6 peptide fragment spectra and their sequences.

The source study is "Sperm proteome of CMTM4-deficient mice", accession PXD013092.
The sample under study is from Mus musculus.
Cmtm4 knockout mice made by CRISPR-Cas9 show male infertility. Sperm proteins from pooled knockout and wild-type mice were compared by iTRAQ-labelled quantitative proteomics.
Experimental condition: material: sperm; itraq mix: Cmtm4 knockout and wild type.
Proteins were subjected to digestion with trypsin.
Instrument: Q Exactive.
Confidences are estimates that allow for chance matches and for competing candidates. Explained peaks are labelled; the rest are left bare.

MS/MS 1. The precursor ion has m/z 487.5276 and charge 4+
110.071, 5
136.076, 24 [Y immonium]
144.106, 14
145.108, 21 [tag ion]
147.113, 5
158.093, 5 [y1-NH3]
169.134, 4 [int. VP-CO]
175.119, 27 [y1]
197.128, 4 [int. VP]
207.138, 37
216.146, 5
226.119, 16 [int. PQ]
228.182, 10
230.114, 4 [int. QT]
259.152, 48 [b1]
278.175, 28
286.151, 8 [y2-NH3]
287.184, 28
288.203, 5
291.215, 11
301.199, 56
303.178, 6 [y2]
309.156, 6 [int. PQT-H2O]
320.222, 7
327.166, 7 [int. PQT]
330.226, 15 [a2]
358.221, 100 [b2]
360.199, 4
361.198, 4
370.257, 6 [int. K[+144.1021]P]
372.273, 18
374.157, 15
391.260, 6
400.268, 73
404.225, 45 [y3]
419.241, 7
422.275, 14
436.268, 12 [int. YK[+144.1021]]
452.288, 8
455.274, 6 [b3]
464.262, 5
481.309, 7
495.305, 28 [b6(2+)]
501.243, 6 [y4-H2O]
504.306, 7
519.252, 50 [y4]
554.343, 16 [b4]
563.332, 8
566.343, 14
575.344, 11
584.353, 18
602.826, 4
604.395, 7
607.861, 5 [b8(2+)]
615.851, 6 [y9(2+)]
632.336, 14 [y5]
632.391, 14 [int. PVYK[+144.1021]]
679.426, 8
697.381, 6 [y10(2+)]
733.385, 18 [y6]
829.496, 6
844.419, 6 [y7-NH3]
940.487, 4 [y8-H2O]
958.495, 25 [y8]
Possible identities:
* [+144.1021]-NVPVYK[+144.1021]PQTLDTQR - 99%
Calculated monoisotopic mass: 1946.0829 Da; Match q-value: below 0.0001; Species: Mus musculus; Precursor neutral mass: 1946.081 Da; Stretches of unproven order: P7-Q8

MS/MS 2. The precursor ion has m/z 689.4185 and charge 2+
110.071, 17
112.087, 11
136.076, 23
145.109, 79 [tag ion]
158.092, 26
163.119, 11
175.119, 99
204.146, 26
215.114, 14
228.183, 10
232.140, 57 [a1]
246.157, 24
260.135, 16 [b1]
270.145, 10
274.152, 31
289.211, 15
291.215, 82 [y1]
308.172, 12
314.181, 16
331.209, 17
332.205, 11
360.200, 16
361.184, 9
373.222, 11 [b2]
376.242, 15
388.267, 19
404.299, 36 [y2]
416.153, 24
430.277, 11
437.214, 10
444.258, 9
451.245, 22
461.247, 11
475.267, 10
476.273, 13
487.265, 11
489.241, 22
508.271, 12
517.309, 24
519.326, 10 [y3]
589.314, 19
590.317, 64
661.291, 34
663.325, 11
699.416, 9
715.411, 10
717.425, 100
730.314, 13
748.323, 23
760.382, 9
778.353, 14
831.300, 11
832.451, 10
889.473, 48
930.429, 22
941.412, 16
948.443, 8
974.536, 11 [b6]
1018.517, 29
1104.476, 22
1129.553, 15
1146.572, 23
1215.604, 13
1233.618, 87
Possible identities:
* [+144.1021]-DLVK[+144.1021]DDIK[+144.1021] - 90%
Calculated monoisotopic mass: 1376.8241 Da; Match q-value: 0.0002; Species: Mus musculus; Precursor neutral mass: 1376.822 Da; Stretches of unproven order: V3-D5

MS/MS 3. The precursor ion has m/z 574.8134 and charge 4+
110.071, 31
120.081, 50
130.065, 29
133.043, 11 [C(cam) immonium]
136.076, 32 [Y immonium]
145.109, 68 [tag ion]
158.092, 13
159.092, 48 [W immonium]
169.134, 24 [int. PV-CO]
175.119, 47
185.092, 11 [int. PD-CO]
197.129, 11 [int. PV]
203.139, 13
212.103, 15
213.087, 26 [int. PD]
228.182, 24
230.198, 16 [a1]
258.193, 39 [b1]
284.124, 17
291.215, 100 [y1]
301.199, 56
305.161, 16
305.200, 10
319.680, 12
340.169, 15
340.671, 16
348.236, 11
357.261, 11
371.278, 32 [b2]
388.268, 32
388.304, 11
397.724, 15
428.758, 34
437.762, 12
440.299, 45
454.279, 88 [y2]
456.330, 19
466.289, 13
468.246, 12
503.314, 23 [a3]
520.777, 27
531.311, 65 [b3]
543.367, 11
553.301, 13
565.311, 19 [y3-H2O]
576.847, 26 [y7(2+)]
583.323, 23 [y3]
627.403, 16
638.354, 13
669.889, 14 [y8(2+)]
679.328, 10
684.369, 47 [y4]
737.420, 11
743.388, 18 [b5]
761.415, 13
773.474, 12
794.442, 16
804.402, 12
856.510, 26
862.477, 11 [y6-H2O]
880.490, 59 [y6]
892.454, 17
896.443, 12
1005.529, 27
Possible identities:
* [+144.1021]-LLC[+57.0215]PDNTWK[+144.1021]PVTEYK[+144.1021] - 99%
Calculated monoisotopic mass: 2295.2299 Da; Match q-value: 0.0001; Species: Mus musculus; Precursor neutral mass: 2295.224 Da; Stretches of unproven order: P4-D5, N6-T7, P10-V11

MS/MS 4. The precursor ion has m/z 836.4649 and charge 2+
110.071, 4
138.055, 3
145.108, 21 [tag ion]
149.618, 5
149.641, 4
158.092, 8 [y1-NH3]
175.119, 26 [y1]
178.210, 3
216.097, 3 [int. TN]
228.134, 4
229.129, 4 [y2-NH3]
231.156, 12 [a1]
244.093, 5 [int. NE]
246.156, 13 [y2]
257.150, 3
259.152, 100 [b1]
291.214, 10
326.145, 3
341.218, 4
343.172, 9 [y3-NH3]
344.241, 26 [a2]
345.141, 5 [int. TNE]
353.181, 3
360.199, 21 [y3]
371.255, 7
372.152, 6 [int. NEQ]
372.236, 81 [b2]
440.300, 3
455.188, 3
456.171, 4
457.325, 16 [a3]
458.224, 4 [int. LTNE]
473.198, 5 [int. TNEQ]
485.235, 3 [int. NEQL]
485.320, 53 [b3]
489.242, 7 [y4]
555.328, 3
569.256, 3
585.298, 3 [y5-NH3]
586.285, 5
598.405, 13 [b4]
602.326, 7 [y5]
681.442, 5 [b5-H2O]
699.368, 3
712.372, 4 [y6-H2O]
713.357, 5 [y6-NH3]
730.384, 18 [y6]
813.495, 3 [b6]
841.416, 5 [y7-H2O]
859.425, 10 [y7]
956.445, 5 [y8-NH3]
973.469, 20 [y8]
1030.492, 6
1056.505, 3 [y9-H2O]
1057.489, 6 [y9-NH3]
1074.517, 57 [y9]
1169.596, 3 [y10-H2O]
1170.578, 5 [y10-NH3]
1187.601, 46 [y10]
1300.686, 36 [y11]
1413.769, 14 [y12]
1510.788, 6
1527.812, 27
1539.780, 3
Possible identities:
* [+144.1021]-NILLTNEQLENAR - 90%
Calculated monoisotopic mass: 1670.9073 Da; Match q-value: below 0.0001; Species: Mus musculus; Precursor neutral mass: 1670.915 Da; Stretches of unproven order: none

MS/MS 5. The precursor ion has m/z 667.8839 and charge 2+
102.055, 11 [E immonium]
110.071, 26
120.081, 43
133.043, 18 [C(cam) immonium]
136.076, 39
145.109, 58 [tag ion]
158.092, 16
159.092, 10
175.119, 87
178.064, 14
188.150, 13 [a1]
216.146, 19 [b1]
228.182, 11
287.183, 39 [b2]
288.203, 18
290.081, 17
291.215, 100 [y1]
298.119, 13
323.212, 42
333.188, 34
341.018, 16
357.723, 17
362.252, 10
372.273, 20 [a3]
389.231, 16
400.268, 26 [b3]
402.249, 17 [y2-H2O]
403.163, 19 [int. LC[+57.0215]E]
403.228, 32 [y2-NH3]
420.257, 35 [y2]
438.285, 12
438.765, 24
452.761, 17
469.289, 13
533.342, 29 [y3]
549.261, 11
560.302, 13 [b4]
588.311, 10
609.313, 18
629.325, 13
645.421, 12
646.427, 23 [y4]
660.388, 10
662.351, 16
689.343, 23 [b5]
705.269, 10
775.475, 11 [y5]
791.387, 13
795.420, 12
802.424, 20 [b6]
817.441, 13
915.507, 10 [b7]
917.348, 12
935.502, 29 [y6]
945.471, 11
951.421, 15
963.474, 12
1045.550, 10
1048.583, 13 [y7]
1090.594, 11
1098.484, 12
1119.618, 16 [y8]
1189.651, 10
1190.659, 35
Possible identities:
* [+144.1021]-AALC[+57.0215]ELLEK[+144.1021] - 99%
Calculated monoisotopic mass: 1333.7519 Da; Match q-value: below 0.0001; Species: Mus musculus; Precursor neutral mass: 1333.753 Da; Stretches of unproven order: none

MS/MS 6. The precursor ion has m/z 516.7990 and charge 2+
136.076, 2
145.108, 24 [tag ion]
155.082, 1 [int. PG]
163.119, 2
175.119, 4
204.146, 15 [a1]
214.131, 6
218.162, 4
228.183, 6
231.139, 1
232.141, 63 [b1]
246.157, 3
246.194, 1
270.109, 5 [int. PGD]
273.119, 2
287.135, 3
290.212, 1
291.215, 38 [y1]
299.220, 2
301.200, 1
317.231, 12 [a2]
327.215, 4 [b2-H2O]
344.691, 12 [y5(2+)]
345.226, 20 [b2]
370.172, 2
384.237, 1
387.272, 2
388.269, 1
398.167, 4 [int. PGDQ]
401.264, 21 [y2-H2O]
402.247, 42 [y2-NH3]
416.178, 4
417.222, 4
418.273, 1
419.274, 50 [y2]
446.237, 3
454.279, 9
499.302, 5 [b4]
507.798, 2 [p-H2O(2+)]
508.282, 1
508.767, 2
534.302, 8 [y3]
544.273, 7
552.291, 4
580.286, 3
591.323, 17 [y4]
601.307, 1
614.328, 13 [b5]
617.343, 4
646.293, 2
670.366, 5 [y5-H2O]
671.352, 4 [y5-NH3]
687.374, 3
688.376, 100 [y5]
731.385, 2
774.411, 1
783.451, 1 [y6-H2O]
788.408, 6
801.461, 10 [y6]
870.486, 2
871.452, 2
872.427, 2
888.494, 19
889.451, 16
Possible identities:
* [+144.1021]-SLPGDQK[+144.1021] - 99%
Calculated monoisotopic mass: 1031.5855 Da; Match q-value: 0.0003; Species: Mus musculus; Precursor neutral mass: 1031.583 Da; Stretches of unproven order: none